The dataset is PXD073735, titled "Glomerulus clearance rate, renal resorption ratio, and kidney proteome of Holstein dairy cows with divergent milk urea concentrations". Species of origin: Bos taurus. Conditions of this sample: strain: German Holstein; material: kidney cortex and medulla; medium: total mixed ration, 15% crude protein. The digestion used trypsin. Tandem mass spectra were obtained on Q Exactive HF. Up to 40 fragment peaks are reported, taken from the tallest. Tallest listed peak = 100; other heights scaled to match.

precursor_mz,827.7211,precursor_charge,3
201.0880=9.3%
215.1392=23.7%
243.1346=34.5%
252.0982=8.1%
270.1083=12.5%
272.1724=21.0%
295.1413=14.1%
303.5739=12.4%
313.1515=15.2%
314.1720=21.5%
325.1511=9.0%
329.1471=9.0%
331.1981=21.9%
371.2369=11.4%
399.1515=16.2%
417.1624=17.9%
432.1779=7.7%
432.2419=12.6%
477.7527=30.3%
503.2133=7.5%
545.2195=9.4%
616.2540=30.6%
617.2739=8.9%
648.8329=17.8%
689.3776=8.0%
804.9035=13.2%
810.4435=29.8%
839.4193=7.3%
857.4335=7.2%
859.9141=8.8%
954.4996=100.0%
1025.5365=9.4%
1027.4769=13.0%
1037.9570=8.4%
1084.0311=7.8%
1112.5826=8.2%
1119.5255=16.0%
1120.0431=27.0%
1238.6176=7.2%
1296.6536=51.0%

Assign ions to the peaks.
201.0880 [b2+], 270.1083 [b3-H2O+], 272.1724 [y2+], 295.1413 [int(QPS-H2O)], 313.1515 [int(QPS)], 329.1471 [int(EQA)], 371.2369 [y3+], 399.1515 [b4-H2O+], 417.1624 [b4+], 477.7527 [y9++], 545.2195 [b5+], 616.2540 [b6+], 648.8329 [y13++], 804.9035 [y16++], 857.4335 [y8+], 859.9141 [y17-H2O++], 954.4996 [y9+], 1025.5365 [y10+], 1112.5826 [y11+], 1296.6536 [y13+]

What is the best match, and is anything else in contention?
[+42.0106]-ASSEQAEQPSQPSSAPGSENVVPR [confident, 99%]

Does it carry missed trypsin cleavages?
Zero missed sites.

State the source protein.
Peroxisomal membrane protein PEX14 (PEX14, A0A3Q1MTZ2), residues 2 to 25.

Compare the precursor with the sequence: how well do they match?
Compared with the calculated m/z (827.7211), the error amounts to 0.0 ppm.

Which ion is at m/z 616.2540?
The m/z 616.2540 peak is b6+, meaning the first 6 residues (ASSEQA), charge 1+.